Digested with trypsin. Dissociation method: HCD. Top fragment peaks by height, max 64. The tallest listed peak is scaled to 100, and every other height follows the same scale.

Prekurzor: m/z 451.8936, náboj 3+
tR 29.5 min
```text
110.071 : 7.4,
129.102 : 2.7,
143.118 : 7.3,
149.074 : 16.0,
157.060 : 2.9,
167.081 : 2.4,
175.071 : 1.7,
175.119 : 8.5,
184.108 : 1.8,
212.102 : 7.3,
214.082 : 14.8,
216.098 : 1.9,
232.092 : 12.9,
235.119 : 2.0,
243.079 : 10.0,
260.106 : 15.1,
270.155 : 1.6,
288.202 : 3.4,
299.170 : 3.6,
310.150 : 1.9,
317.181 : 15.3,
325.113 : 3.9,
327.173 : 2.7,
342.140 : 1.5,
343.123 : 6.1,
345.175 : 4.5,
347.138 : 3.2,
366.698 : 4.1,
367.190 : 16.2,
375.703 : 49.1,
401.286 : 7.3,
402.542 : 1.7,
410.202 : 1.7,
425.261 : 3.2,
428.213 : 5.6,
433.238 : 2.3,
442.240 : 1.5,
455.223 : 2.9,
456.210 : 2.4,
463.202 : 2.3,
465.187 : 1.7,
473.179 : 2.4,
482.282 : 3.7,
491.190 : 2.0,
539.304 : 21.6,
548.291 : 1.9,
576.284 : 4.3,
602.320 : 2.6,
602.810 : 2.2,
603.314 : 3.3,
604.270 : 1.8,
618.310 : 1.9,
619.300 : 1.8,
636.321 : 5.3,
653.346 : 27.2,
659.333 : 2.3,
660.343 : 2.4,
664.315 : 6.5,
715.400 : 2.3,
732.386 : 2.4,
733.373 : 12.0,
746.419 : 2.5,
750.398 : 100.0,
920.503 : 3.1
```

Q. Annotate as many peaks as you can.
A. 175.119 y(1) +R | 288.202 y(2) +I | 425.261 y(3) +H | 482.282 y(4) +G | 539.304 y(5) +G | 270.155 y(5)++ | 653.346 y(6) +N | 327.173 y(6)++ | 750.398 y(7) +P | 375.703 y(7)++ | 920.503 y(9) +GI | 260.106 b(2) +MQ | 347.138 b(3) +S | 491.190 b(5) +SG | 604.270 b(6) +I | 636.321 y(6)-NH3 | 733.373 y(7)-NH3 | 367.190 y(7)-NH3++ | 602.810 y(12)-H2O++ | 243.079 b(2)-NH3 | 473.179 b(5)-H2O | 157.060 int(SS-H2O) | 175.071 int(SS) | 184.108 int(PN-CO) | 212.102 int(PN) | 214.082 int(SSG-H2O) | 216.098 int(QS) | 232.092 int(SSG) | 345.175 int(SSGI) | 463.202 int(PNGGH) | 576.284 int(PNGGHI) | 110.071 imm H | 603.314 y(12)-H2O++ iso1

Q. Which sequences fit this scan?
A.
* MQSSGIPNGGHIR (0.99)

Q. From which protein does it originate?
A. E3 ubiquitin-protein ligase UBR4 (UBR4, Q5T4S7), residues 2741 to 2753.

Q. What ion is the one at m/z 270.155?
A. m/z 270.155 = y(5)++; the last 5 residues (GGHIR), charge 2+.

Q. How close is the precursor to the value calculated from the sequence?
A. With a calculated m/z of 451.8946, the error comes to -2.2 ppm.